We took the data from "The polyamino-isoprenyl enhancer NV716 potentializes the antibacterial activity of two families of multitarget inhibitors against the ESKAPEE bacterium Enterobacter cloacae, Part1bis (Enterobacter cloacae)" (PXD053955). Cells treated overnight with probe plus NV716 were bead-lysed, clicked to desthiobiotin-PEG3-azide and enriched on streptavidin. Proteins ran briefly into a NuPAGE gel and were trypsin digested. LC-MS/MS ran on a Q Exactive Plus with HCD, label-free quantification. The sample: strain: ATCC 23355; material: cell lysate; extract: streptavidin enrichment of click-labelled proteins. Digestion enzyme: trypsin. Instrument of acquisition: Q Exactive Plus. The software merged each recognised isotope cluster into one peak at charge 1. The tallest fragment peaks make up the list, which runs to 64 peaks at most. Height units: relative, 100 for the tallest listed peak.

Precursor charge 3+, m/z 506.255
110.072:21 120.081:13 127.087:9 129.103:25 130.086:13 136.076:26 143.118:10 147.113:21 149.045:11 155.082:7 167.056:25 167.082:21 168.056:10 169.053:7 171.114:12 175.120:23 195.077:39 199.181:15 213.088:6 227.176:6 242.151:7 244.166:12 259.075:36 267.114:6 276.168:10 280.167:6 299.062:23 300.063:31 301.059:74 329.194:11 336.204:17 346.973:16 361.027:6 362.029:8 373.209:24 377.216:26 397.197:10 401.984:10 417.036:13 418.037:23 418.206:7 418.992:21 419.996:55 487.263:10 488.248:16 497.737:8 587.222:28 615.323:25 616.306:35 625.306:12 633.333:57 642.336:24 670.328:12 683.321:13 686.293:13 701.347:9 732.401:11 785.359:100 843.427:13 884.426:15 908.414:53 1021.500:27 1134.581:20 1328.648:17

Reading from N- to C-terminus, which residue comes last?
It is arginine (R).

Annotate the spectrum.
mz,ion
175.120,y1 +R
276.168,y2 +T
377.216,y3 +T
633.333,y5 +QQ
732.401,y6 +V
336.204,b3 +VVH
670.328,b6 +GNY
785.359,b7 +D
884.426,b8 +V
487.263,y4-H2O
488.248,y4-NH3
615.323,y5-H2O
616.306,y5-NH3
497.737,b9-H2O^2
642.336,a6
110.072,imm H
136.076,imm Y

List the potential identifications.
VVHGNYDVQQTTR 99%

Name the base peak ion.
m/z 785.359: b7, the first 7 residues (VVHGNYD), charge 1+.

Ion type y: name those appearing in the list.
y1, y2, y3, y5 and y6.

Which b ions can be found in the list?
b3, b6, b7 and b8.

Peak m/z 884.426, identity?
Identity of m/z 884.426: b8 - the first 8 residues (VVHGNYDV), charge 1+.